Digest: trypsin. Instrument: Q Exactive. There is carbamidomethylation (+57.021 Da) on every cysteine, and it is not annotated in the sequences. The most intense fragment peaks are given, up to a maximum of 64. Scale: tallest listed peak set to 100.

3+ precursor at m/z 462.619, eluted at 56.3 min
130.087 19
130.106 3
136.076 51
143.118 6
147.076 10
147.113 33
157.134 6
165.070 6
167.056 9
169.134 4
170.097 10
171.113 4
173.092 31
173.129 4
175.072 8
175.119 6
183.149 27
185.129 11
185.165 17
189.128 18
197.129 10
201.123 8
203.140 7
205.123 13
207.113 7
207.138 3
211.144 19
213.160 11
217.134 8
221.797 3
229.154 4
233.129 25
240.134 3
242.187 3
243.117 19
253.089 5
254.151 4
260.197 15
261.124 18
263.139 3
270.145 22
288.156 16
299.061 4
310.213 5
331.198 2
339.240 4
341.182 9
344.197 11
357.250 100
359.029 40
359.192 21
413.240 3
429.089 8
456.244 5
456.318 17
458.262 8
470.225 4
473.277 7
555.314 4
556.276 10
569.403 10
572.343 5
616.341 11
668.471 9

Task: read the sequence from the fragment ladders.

The 3+ precursor at m/z 462.619 corresponds to a neutral mass of 1384.835 Da.

y series, C-terminal end first, starting from the mass of water plus a proton (19.018):
y1 147.113: +128.095 = K
y2 260.197: +113.084 = L/I
y3 357.250: +97.053 = P
y4 456.318: +99.068 = V
y5 569.403: +113.085 = L/I
y6 668.471: +99.068 = V
Intact peptide (MH+) less the final y ion: 717.37 = a stretch that the mass alone does not identify

b series (read from the N-terminus; start 1.007, a proton):
b2 175.072: +174.065 = tentatively S + S
b3 288.156: +113.084 = L/I
b4 359.192: +71.036 = A
b5 458.262: +99.070 = V
b6 555.314: +97.052 = P

The complement of y 668.471 lies 163.06 from b 555.314: Y

These singly charged ions give only part of the sequence: <174.065>LAVPYVLVPLK. Mass does not tell L from I, so L stands for either.

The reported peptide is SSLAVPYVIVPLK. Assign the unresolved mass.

SS weighs 174.064, for the gap of 174.065.
Its calculated mass is 1384.833 Da, and the precursor gives 1384.835.

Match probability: 99%
Assigned peaks: [(130.087, "y1-NH3"), (136.076, "Y immonium"), (143.118, "internal AV-CO"), (147.076, "a2"), (147.113, "y1"), (157.134, "internal LA-CO"), (169.134, "internal VP-CO"), (171.113, "internal AV"), (173.129, "internal SL-CO"), (175.072, "b2"), (183.149, "internal PL-CO"), (185.129, "internal LA"), (185.165, "internal VI-CO"), (197.129, "internal VP"), (201.123, "internal SL"), (211.144, "internal PL"), (213.160, "internal VI"), (233.129, "internal PY-CO"), (242.187, "y2-H2O"), (260.197, "y2"), (261.124, "internal PY"), (263.139, "internal YV"), (270.145, "b3-H2O"), (288.156, "b3"), (310.213, "internal IVP"), (331.198, "a4"), (339.240, "y3-H2O"), (341.182, "b4-H2O"), (357.250, "y3"), (359.192, "b4"), (456.318, "y4"), (458.262, "b5"), (473.277, "internal PYVI"), (555.314, "b6"), (569.403, "y5"), (572.343, "internal PYVIV"), (668.471, "y6")]